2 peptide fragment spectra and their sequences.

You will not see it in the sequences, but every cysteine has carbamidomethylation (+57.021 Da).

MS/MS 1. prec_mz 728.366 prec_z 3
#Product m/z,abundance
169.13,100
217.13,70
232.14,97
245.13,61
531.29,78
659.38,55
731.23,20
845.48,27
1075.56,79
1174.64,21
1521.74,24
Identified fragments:
mz,ion
232.14,y2 +GR
531.29,y5 +GLE
659.38,y6 +K
845.48,y8 +SV
1075.56,y10 +TE
1174.64,y11 +V
245.13,b2 +FP
217.13,a2
Top hit: FPVGTCPSYVTESVKGLEGR 90%
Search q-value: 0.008

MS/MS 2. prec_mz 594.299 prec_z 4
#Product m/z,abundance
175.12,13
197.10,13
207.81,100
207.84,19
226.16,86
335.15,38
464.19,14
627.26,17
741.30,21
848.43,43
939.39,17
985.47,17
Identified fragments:
mz,ion
175.12,y1 +R
335.15,y2 +C
464.19,y3 +E
627.26,y4 +Y
741.30,y5 +N
939.39,y7 +PT
848.43,b7
985.47,b8 +H
197.10,b2-NH3
226.16,int. PK
Top hit: GRIEYTQHPKPKPTNYECR 90%
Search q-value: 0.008

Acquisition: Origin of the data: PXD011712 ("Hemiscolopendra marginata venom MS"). Sampled organism(s): Hemiscolopendra marginata. Sample details: material: whole venom; treatment: spiked with E. coli protein standards. The digest was prepared with trypsin. The instrument in this experiment was Q Exactive.